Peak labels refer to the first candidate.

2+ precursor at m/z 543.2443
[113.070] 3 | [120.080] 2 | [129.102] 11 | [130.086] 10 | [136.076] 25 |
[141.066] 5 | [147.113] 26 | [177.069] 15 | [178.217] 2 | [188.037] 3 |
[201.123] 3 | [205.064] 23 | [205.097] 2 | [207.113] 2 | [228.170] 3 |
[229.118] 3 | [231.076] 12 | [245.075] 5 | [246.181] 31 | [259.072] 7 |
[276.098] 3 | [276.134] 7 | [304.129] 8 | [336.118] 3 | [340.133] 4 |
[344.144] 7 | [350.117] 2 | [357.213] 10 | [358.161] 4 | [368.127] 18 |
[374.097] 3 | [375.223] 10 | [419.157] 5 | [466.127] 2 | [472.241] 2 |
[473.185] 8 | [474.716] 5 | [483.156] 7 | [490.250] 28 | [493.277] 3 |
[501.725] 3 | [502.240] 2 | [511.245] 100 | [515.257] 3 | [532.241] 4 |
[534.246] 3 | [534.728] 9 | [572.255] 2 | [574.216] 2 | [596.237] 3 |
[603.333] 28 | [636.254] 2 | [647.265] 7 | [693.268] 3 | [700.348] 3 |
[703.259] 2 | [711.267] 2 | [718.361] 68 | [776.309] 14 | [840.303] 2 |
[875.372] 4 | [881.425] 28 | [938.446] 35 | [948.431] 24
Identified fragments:
147.113: y1 +K
246.181: y2 +V
375.223: y3 +E
490.250: y4 +D
603.333: y5 +I
718.361: y6 +D
881.425: y7 +Y
938.446: y8 +G
205.064: b2 +M(ox)G
368.127: b3 +Y
483.156: b4 +D
596.237: b5 +I
711.267: b6 +D
840.303: b7 +E
129.102: y1-H2O
130.086: y1-NH3
228.170: y2-H2O
357.213: y3-H2O
472.241: y4-H2O
700.348: y6-H2O
141.066: b2-CH4SO
304.129: b3-CH4SO
350.117: b3-H2O
419.157: b4-CH4SO
532.241: b5-CH4SO
647.265: b6-CH4SO
776.309: b7-CH4SO
875.372: b8-CH4SO
177.069: a2
340.133: a3
511.245: precursor-CH4SO 2+
534.728: precursor-NH3 2+
201.123: int. DI-CO
229.118: int. DI
245.075: int. DE
336.118: int. GYD
344.144: int. DID
358.161: int. IDE
473.185: int. DIDE
136.076: imm(Y)
Putative IDs:
1. M(ox)GYDIDEVK: 99%
Modified residues: oxidation on M1; Chemical formula: C46H72N10O18S; Explained intensity: 85%; Observed mass: 1084.474 Da; Residues whose order the peaks leave open: none

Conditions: Sample conditions: run type: standard; material: synthetic tryptic peptide pool. Fragmentation by HCD; spectra measured on Orbitrap Fusion ETD. Source: synthetic peptides.